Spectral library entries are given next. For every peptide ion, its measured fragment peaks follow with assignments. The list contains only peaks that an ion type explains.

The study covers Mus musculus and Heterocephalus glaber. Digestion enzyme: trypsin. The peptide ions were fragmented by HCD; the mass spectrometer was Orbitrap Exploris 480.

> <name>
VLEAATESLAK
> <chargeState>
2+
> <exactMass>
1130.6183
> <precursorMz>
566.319
185.165 [925] a2+
213.161 [610] b2+
243.133 [195] internal LE
418.269 [283] y4+
547.310 [140] y5+
648.363 [173] y6+
719.389 [395] y7+
790.432 [682] y8+
901.472 [165] y9-H2O+
919.476 [999] y9+
1032.569 [176] y10+
Confidence: 99%

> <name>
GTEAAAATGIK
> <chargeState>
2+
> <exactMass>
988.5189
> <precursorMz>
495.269
131.082 [254] a2+
141.066 [275] b2-H2O+
159.077 [251] b2+
173.093 [177] internal AT
270.108 [385] b3-H2O+
317.222 [164] y3+
418.268 [343] y4+
489.303 [438] y5+
560.341 [597] y6+
631.378 [858] y7+
702.410 [999] y8+
831.453 [261] y9+
Confidence: 99%

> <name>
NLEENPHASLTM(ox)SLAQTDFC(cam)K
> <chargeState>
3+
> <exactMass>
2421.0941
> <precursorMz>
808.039
110.072 [100] immonium H
129.103 [173] y1-H2O+
147.113 [95] y1+
200.104 [92] internal AQ
200.140 [999] a2+
211.108 [91] b2-NH3+
228.135 [468] b2+
307.144 [268] y2+
357.177 [135] b3+
454.214 [257] y3+
569.244 [204] y4+
670.284 [437] y5+
780.346 [97] y6-H2O+
781.326 [143] y6-NH3+
798.344 [282] y6+
869.386 [619] y7+
982.461 [134] y8+
1069.502 [193] y9+
1089.498 [155] y19-NH3++
1097.997 [127] y19++
Confidence: 99%

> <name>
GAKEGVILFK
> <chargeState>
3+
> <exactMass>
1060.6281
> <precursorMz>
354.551
120.081 [293] b3-H2O++
129.102 [646] y1-H2O+
130.086 [236] y1-NH3+
147.113 [657] y1+
199.181 [182] internal IL-CO
200.139 [60] internal AK
227.176 [122] internal IL
233.165 [290] internal LF-CO
240.134 [93] b3-NH3+
257.161 [57] b3+
260.680 [53] y4++
261.161 [76] internal LF
276.171 [106] y2-H2O+
286.140 [47] internal EGV
294.181 [999] y2+
368.193 [161] b4-H2O+
386.203 [72] b4+
407.266 [791] y3+
414.236 [172] internal KEGV
425.217 [57] b5-H2O+
443.226 [415] b5+
514.301 [154] a6+
520.351 [365] y4+
524.283 [185] b6-H2O+
542.292 [595] b6+
655.385 [86] b7+
Confidence: 99%

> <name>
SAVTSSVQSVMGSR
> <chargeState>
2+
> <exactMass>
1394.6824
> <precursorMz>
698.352
131.081 [134] a2+
159.077 [304] b2+
183.113 [89] internal VT-H2O
187.108 [249] internal SV
201.123 [286] internal VT
258.145 [296] b3+
375.190 [130] internal VTSS
450.217 [206] y4+
549.282 [101] y5+
636.315 [400] y6+
764.377 [829] y7+
863.446 [356] y8+
950.474 [500] y9+
1037.509 [725] y10+
1138.555 [999] y11+
Confidence: 99%

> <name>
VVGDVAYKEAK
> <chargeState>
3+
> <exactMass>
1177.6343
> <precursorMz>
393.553
129.102 [611] y1-H2O+
136.076 [257] immonium Y
147.113 [160] y1+
171.149 [703] a2+
218.151 [214] y2+
272.124 [503] internal VGD
311.162 [278] y5-NH3++
329.185 [194] y3-H2O+
404.734 [118] y7++
475.292 [193] y4+
490.757 [415] y9++
540.293 [198] y10++
621.317 [375] y5-NH3+
638.349 [513] y5+
709.389 [999] y6+
808.458 [142] y7+
923.485 [111] y8+
980.501 [167] y9+
Confidence: 99%